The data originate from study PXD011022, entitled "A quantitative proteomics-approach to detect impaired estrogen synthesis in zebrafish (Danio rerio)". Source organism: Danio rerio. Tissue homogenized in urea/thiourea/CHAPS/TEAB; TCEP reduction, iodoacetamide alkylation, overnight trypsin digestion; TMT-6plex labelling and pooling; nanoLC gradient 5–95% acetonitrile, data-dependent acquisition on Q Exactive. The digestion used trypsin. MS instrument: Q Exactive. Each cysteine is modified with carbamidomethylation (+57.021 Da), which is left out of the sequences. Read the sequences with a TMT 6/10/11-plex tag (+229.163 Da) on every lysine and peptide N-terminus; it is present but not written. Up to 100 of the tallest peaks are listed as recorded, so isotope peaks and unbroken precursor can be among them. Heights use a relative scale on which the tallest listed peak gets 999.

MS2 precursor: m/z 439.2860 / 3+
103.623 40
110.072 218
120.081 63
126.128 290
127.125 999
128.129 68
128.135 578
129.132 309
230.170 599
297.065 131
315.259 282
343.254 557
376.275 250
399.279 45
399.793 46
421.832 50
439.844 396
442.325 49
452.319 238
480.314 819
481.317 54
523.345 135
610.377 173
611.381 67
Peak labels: 110.072 imm H | 120.081 imm F | 126.128 reporter ion | 127.125 reporter ion | 128.129 reporter ion | 128.135 reporter ion | 129.132 reporter ion | 230.170 whole tag | 315.259 a1 | 343.254 b1 | 376.275 y1 | 452.319 a2 | 480.314 b2 | 481.317 b2 13C | 523.345 y2 | 610.377 y3 | 611.381 y3 13C
Plausible peptides:
- IHIISFK 99%
Intensity explained: 88%
Backbone bonds with an ion: 5 of 6
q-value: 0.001
Source protein: Glycine amidinotransferase, mitochondrial (gatm, Q6PH19)
Species: Danio rerio
Order not shown by the fragments: none